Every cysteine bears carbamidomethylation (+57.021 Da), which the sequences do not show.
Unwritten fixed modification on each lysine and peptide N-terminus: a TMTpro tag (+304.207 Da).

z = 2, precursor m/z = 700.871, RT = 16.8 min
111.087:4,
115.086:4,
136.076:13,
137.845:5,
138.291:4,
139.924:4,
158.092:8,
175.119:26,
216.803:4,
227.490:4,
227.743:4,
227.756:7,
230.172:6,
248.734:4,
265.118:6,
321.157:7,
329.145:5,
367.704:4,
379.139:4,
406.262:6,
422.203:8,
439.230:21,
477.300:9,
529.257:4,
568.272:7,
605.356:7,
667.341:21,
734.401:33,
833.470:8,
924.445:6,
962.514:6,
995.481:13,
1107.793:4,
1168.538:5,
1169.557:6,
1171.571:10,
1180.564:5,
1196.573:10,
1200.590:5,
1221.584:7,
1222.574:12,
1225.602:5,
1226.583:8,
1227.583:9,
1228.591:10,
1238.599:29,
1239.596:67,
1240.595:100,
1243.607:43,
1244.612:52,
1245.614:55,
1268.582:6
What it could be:
1) TAQEVETYR, near certain
Mods: only the fixed ones
Explained intensity: 29%
Bond coverage: 7 of 8
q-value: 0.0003
Protein match: Probable ATP-dependent RNA helicase DDX5 (DDX5, P17844)
Position in protein: 69-77
Neutral mass: 1399.727 Da
Peak annotations: b4+ at 734.401; y1+ at 175.119; y5+ at 667.341; y3+ at 439.230; y8+ at 995.481; imm. Y at 136.076; b2+ at 477.300; b5+ at 833.470; y3-NH3+ at 422.203; y1-NH3+ at 158.092; y2-NH3+ at 321.157; y4+ at 568.272; b3+ at 605.356; y7+ at 924.445; b6+ at 962.514; b1+ at 406.262; int(AQE) at 329.145

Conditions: The sample is from Homo sapiens. Sample details: material: cells. Proteins were proteolysed with trypsin. Spectra were acquired by HCD fragmentation.